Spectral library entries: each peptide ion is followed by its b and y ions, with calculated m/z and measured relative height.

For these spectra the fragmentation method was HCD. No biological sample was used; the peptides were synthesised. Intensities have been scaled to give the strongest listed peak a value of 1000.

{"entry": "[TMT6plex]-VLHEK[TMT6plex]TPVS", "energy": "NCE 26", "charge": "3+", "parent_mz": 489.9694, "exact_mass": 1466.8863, "mz": [205.1183, 290.1944, 302.1711, 329.2386, 354.7157, 403.2187, 442.3227, 513.7927, 533.3447, 579.3816, 583.8685, 681.9291, 708.4242, 760.4766, 889.5192], "h": [20, 111, 263, 20, 91, 71, 121, 20, 323, 91, 1000, 20, 10, 81, 50], "ann": ["y2", "b3²⁺", "y3", "b1", "b4²⁺", "y4", "b2", "y7²⁺", "b5²⁺", "b3", "b6²⁺", "b8²⁺", "b4", "y5", "y6"]}

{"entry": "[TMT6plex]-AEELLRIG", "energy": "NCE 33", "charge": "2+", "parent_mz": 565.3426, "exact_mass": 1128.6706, "mz": [189.1234, 301.2073, 345.2245, 430.2499, 458.3085, 471.2845, 527.8265, 559.2925, 571.3926, 672.3766, 700.4352, 785.4606, 829.4778], "h": [120, 100, 40, 150, 30, 1000, 190, 340, 240, 450, 130, 170, 120], "ann": ["y2", "b1", "y3", "b2", "y4", "b6²⁺", "b7²⁺", "b3", "y5", "b4", "y6", "b5", "y7"]}

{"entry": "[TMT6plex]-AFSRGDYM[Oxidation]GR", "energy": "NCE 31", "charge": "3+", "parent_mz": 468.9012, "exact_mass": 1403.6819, "mz": [175.1190, 232.1404, 271.6232, 301.2073, 346.2081, 374.7188, 379.1758, 432.2323, 513.7639, 535.3077, 542.2391, 552.7482, 587.2816, 615.7924, 657.2661, 714.2875], "h": [133, 89, 22, 89, 222, 22, 44, 1000, 200, 111, 178, 22, 133, 111, 22, 111], "ann": ["y1", "y2", "y4²⁺", "b1", "b4²⁺", "b5²⁺", "y3", "b6²⁺", "b7²⁺", "b3", "y4", "y9²⁺", "b8²⁺", "b9²⁺", "y5", "y6"]}

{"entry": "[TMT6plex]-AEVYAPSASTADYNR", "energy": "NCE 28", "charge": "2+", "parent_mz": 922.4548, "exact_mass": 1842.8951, "mz": [175.1190, 289.1619, 301.2073, 430.2499, 452.2252, 529.3184, 541.2491, 567.2521, 576.7676, 638.2892, 692.3817, 739.3369, 763.4188, 826.3690, 860.4716, 897.4061, 947.5035, 984.4381, 1018.5406, 1081.4908, 1105.5728, 1152.5280, 1206.6204, 1277.6575, 1315.5913, 1392.6844, 1414.6598, 1543.7023], "h": [180, 40, 300, 680, 1000, 650, 10, 60, 10, 40, 600, 20, 960, 60, 20, 40, 40, 40, 60, 550, 30, 220, 30, 30, 230, 150, 90, 50], "ann": ["y1", "y2", "b1", "b2", "y3", "b3", "y10²⁺", "y4", "y11²⁺", "y5", "b4", "y6", "b5", "y7", "b6", "y8", "b7", "y9", "b8", "y10", "b9", "y11", "b10", "b11", "y12", "b12", "y13", "y14"]}

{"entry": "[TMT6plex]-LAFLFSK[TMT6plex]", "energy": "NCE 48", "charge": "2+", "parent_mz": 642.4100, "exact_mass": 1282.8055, "mz": [343.2543, 376.2757, 414.2914, 463.3078, 561.3598, 610.3762, 674.4438, 723.4603, 821.5123, 870.5287, 941.5658], "h": [970, 260, 1000, 380, 680, 300, 270, 100, 50, 60, 60], "ann": ["b1", "y1", "b2", "y2", "b3", "y3", "b4", "y4", "b5", "y5", "y6"]}

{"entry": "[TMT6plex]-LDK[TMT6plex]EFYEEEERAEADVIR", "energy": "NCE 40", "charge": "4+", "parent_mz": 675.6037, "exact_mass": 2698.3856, "mz": [175.1190, 288.2030, 343.2543, 387.2714, 408.2732, 458.2812, 465.2618, 472.7945, 502.2984, 529.7831, 546.3287, 573.3355, 594.3044, 627.8604, 658.8257, 692.3817, 702.3781, 748.0445, 756.9030, 771.7144, 773.4152, 804.7372, 821.4243, 842.4319, 878.4128, 885.9456, 1157.0680], "h": [1000, 90, 190, 730, 70, 260, 150, 230, 70, 290, 240, 240, 80, 220, 100, 220, 140, 80, 200, 660, 280, 60, 130, 70, 60, 90, 70], "ann": ["y1", "y2", "b1", "y3", "b3²⁺", "b2", "y8²⁺", "b4²⁺", "y4", "y9²⁺", "b5²⁺", "y5", "y10²⁺", "b6²⁺", "y11²⁺", "b7²⁺", "y6", "y16³⁺", "b8²⁺", "b15³⁺", "y7", "b16³⁺", "b9²⁺", "b17³⁺", "y14²⁺", "b10²⁺", "b15²⁺"]}